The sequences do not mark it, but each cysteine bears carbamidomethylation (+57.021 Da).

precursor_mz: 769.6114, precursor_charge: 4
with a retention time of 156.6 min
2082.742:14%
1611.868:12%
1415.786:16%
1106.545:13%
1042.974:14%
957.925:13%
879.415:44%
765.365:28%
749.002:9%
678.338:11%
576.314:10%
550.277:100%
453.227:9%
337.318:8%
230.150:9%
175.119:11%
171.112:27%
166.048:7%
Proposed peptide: AVYECLRGGLDFTKDDENINSQPFMR
Match confidence: highly likely
Modifications: only the fixed ones
Calculated mass: 3074.4226 Da
Precursor error: -2.0 ppm
Explained intensity: 71%
Cleavages seen: 8 of 25
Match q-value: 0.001
Order not shown by the fragments: A1-V2, Y3-E17, N18-I19, F24-M25
Ions assigned: y1 at 175.12; y3 at 453.23; y4 at 550.28; y5 at 678.34; y6 at 765.37; y7 at 879.42; y9 at 1106.55; b2 at 171.11; internal-TK at 230.15

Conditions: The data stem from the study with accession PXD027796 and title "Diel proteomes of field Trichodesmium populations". Hand-picked colonies rinsed in filtered seawater, collected on 0.2 µm filters and flash frozen; SDS protein extraction, tube-gel trypsin digestion; 4 h C18 nanoLC gradient on a Q Exactive HF, MS1 m/z 380-1280, data-dependent acquisition. Recorded for this sample: organism: Trichodesmium; material: colonies of mixed morphology; setting: open ocean surface, subtropical Atlantic; extract: SDS protein extract, tryptic digest. Peptides were produced with trypsin as the protease. These spectra were measured on Q Exactive HF.